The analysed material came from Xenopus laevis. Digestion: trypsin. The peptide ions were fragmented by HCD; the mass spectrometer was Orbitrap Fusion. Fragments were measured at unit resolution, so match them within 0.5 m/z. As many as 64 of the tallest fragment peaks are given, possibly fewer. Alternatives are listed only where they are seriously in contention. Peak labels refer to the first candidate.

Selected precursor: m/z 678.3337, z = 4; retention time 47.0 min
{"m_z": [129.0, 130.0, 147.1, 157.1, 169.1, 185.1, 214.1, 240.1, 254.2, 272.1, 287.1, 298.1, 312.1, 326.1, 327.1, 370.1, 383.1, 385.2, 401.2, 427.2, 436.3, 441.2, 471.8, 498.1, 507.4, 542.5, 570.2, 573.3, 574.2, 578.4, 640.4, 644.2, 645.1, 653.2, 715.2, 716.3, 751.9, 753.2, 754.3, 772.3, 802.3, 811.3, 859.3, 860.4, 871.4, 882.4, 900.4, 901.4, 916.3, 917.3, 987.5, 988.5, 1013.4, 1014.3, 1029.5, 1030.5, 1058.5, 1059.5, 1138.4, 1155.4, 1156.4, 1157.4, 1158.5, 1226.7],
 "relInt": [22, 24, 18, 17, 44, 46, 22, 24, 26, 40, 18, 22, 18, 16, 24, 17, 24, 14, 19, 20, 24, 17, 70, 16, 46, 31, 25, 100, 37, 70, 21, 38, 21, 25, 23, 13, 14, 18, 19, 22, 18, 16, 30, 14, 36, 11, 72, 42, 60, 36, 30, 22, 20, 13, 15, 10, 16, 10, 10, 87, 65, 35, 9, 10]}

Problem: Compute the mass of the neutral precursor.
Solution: Result 2709.306 Da; calc: (m/z − 1.00728) × 4.

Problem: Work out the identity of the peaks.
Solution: 573.3 (y5+) | 1155.4 (y13+) | 578.4 (y13++ or b14++) | 1156.4 (y13+ M+1) | 916.3 (y10+) | 185.1 (b2+) | 272.1 (b3+) | 644.2 (y6+ or b7+) | 574.2 (y5+ M+1) | 871.4 (b10+) | 917.3 (y10+ M+1) | 987.5 (y11+) | 859.3 (y9+) | 130.0 (y1-NH3+) | 715.2 (y7+) | 129.0 (y1-H2O+) | 988.5 (y11+ M+1) | 772.3 (b9+) | 1013.4 (b12+) | 754.3 (b9-H2O+) | 802.3 (y8+) | 287.1 (y5++) | 147.1 (y1+) | 157.1 (a2+) | 1058.5 (y12+) | 385.2 (b4-H2O+) | 860.4 (y9+ M+1) | 1014.3 (b12+ M+1) | 716.3 (y7+ M+1) | 1059.5 (y12+ M+1)

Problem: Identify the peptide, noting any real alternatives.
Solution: LASMPSGGAVAAAAGGGSAAPAAGGSAAPAEEK (99%)

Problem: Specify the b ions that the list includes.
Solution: b2, b3, b9, b10 and b12.

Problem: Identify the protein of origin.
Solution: Large ribosomal subunit protein P2 (rplp2.S, Q6GQC6), residues 62 to 94.

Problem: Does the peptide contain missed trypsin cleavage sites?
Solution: No site was missed.